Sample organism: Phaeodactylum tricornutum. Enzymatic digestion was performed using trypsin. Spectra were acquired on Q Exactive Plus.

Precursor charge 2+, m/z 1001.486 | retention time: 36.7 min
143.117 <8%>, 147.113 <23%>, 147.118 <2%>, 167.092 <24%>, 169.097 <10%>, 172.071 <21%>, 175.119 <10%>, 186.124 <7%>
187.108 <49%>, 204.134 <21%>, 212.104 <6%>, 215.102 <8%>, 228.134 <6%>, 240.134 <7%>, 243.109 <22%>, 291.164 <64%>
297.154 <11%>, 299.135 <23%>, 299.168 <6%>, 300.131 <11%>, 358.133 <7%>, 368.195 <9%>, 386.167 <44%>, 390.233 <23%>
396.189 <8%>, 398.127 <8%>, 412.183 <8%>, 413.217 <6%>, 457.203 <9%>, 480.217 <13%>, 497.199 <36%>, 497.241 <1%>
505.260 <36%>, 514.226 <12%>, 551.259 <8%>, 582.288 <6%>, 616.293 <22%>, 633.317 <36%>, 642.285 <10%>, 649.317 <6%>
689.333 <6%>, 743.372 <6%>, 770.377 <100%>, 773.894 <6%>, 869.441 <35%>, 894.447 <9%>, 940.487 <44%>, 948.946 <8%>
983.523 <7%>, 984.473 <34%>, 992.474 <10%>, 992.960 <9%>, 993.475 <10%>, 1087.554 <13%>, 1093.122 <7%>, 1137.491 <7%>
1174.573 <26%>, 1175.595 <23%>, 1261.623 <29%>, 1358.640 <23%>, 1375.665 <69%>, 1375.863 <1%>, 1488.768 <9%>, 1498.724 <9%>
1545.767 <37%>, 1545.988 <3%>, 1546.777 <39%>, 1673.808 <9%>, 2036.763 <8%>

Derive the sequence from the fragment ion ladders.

The precursor at m/z 1001.486, charge 2+, has a neutral mass of 2000.957 Da.

y ladder, read from the C-terminal end, beginning with water plus a proton (19.018):
y1 147.113: +128.095 = K
y2 204.134: +57.021 = G
y3 291.164: +87.030 = S
y4 390.233: +99.069 = V
y5 505.260: +115.027 = D
y6 633.317: +128.057 = Q
y7 770.377: +137.060 = H
y8 869.441: +99.064 = V
y9 940.487: +71.046 = A
y10 1087.554: +147.067 = F
y11 1174.573: +87.019 = S
y12 1261.623: +87.050 = S
y13 1375.665: +114.042 = N
y14 1488.768: +113.103 = L/I
What is left from the last y ion to MH+: 513.20 = a stretch that the mass alone does not identify

b series, N-terminal end first, starting from the mass of a proton (1.007):
b2 215.102: +214.095 = possibly D + V
b4 386.167: +171.065 = possibly G + N
b5 457.203: +71.036 = A
b6 514.226: +57.023 = G

Partial sequence: [214.095 Da][171.065 Da]AGLNSSFAVHQDVSGK. L is written for L/I.

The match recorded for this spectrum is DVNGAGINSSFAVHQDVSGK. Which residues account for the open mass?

DV accounts for the 214.095 gap (calc. 214.095).
NG accounts for the 171.065 gap (calc. 171.064).
The whole peptide comes to 2000.955 Da, against 2000.957 measured.

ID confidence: almost certain, 99%
Interpreted peaks: y7 (770.377) | y13 (1375.665) | y3 (291.164) | a2 (187.108) | b4 (386.167) | y9 (940.487) | y15 isotope (1546.777) | y15 (1545.767) | b6-NH3 (497.199) | y5 (505.260) | y6 (633.317) | y8 (869.441) | y12 (1261.623) | y11 (1174.573) | y4 (390.233) | y1 (147.113) | y13-NH3 (1358.640) | int. NGA (243.109) | y6-NH3 (616.293) | int. NG (172.071) | y2 (204.134) | int. VHQD (480.217) | y10 (1087.554) | b6 (514.226) | int. NGAG (300.131) | precursor-H2O++ (992.474) | y18++ (894.447) | y17 (1673.808) | y14 (1488.768) | precursor-NH3++ (992.960) | b5 (457.203) | b2 (215.102) | y2-H2O (186.124) | int. IN (228.134)